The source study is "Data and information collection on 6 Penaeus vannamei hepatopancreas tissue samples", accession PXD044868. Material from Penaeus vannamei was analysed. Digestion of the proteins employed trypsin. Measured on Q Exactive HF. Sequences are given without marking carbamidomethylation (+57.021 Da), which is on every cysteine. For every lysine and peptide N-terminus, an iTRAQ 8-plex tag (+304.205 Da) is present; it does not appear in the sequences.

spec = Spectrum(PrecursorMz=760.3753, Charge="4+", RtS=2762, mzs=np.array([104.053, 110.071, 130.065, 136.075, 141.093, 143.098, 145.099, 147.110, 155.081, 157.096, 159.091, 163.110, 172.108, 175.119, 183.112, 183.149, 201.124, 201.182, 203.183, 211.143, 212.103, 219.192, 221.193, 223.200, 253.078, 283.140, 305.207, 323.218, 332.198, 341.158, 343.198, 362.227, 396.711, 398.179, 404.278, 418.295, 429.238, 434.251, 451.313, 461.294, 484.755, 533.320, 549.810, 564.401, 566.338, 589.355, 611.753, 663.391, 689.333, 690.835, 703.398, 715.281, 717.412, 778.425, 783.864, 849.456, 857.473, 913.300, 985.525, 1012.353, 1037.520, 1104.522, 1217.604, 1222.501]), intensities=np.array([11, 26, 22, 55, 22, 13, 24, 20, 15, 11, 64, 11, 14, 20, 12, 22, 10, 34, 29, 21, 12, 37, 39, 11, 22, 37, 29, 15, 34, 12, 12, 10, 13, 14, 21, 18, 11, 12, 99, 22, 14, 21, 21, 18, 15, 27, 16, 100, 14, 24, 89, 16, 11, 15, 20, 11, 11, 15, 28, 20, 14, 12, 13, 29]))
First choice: GVQNPGQLEGVYDPGWGMADPDK
Assignment confidence: 0.90
Calculated monoisotopic mass: 3037.5065 Da; Precursor mass error: -11.3 ppm; Bonds covered: 13 of 22; Neutral mass: 3037.472 Da; Specificity: one end was not made by the enzyme
Peak annotations:
104.053 → immonium M
136.075 → immonium Y
155.081 → int(PG)
157.096 → int(GV)
159.091 → immonium W
212.103 → int(NP)
283.140 → int(PGQ)
305.207 → whole tag
332.198 → y3^2
341.158 → int(PGW)
362.227 → b1
398.179 → int(PGWG)
451.313 → y1
461.294 → b2
566.338 → y2
589.355 → b3
663.391 → y3
689.333 → y10^2
703.398 → b4
778.425 → y4
849.456 → y5
857.473 → b6
985.525 → b7
1037.520 → y7